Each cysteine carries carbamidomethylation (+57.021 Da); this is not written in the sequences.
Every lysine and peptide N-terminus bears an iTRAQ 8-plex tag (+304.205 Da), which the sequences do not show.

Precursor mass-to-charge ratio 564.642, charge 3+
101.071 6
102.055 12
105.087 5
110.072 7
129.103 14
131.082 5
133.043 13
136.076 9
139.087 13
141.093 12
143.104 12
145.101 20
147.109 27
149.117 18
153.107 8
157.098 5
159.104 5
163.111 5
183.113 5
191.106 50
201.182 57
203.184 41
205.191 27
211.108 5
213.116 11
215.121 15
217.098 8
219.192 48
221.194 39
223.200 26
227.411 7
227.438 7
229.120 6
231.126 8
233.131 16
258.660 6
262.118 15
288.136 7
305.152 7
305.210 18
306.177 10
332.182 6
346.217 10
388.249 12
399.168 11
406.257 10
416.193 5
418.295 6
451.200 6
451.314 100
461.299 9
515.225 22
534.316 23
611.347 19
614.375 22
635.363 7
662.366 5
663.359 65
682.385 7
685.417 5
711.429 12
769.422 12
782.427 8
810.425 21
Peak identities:
mz,ion
451.314,y1
611.347,y2
306.177,y2++
682.385,y3
769.422,y4
406.257,b1
534.316,b2
663.359,b3
810.425,b4
635.363,a3
782.427,a4
101.071,immonium Q
102.055,immonium E
133.043,immonium C(cam)
305.210,whole tag
Leading candidate: TQEFLSACK (99%)
Modified residues: only the fixed ones | Chemical formula: C60[13C]14H122N18[15N]2O22S | Bonds covered: 8 of 8 | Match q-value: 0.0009 | Neutral mass: 1690.904 Da | Order not shown by the fragments: none

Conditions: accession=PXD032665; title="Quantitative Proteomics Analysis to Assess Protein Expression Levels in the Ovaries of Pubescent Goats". The material is from Capra hircus. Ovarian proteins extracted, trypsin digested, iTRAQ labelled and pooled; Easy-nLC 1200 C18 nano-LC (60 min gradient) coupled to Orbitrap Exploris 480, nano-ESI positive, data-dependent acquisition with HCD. Recorded for this sample: strain: Anhui white goat; material: ovary; itraq mix: prepubertal and pubertal ovaries. Enzyme: trypsin.